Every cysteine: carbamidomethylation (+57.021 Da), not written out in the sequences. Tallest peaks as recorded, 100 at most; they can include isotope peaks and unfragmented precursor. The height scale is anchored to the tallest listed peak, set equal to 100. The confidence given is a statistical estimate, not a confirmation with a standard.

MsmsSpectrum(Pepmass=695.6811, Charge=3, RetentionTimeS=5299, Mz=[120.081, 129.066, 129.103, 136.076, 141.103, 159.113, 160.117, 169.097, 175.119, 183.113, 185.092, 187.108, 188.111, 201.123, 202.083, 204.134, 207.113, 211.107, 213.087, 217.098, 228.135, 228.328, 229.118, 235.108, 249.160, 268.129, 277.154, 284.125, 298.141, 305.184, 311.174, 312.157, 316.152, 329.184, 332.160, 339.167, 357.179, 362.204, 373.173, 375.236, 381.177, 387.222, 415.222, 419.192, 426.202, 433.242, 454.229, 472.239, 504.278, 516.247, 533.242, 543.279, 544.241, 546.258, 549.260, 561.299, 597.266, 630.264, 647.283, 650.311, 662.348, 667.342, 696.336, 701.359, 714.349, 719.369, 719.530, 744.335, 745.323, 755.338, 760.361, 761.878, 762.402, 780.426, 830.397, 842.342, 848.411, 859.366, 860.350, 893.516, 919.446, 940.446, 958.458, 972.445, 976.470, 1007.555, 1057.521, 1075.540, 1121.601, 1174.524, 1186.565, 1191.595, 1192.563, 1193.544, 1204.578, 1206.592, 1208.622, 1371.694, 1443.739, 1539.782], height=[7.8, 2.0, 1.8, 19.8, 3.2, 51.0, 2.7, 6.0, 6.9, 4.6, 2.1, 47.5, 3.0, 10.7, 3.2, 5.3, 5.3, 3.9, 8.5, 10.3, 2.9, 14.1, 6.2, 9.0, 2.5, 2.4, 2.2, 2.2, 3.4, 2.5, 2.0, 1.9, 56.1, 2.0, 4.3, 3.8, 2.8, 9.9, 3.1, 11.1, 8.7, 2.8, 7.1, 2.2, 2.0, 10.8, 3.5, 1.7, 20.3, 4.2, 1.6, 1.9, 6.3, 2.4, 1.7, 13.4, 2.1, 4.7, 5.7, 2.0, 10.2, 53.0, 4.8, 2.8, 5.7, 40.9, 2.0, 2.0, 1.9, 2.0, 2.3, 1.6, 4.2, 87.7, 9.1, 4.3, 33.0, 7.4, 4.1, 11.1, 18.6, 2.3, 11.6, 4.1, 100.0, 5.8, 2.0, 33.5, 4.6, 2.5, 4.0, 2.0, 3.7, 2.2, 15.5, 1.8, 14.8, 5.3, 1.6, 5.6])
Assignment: FSVPDPAYSNNILYESIR
Probability correct: 0.99
Also possible: none close
PTMs: none; Mass error: +0.0 ppm; Intensity explained: 34%; Backbone bonds with an ion: 12 of 17; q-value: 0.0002; Protein: PilC2 (pilC2, B6SE68); Position in protein: 159-176; Protein's organism: Kingella kingae; Neutral mass: 2084.021 Da; Stretches of unproven order: F1-S2, V3-D5, P6-A7, S16-I17
Annotated peaks: 120.081 (immonium F), 136.076 (immonium Y), 175.119 (y1), 207.113 (a2), 217.098 (b2-H2O), 235.108 (b2), 284.125 (int. DPA), 312.157 (int. VPD), 332.160 (int. PAY), 375.236 (y3), 381.177 (int. PDPA), 419.192 (int. PAYS), 504.278 (y4), 544.241 (int. PDPAY), 546.258 (b5), 561.299 (y9^2), 647.283 (int. PAYSNN), 650.311 (y5-NH3), 667.342 (y5), 714.349 (b7), 761.878 (y13-NH3^2), 780.426 (y6), 893.516 (y7), 1007.555 (y8), 1121.601 (y9), 1174.524 (b11-H2O), 1191.595 (y10-NH3), 1208.622 (y10), 1371.694 (y11), 1539.782 (y13)
Likely co-fragmented peptide: SVEVGAEGTGAAGTGK [z=2] - 187.108 (b2), 204.134 (y2), 305.184 (y3), 316.152 (b3), 362.204 (y4), 415.222 (b4), 433.242 (y5), 472.239 (b5), 543.279 (b6), 662.348 (y8), 719.369 (y9), 848.411 (y10), 919.446 (y11), 976.470 (y12), 1075.540 (y13), 1204.578 (y14)

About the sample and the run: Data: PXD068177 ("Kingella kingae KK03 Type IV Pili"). The biological source of the sample is Kingella kingae PYKK081. Experimental condition: strain: KK03; genotype: wild type; material: purified type IV pili; medium: chocolate agar. Proteolysis: trypsin. MS/MS acquired on Orbitrap Exploris 480.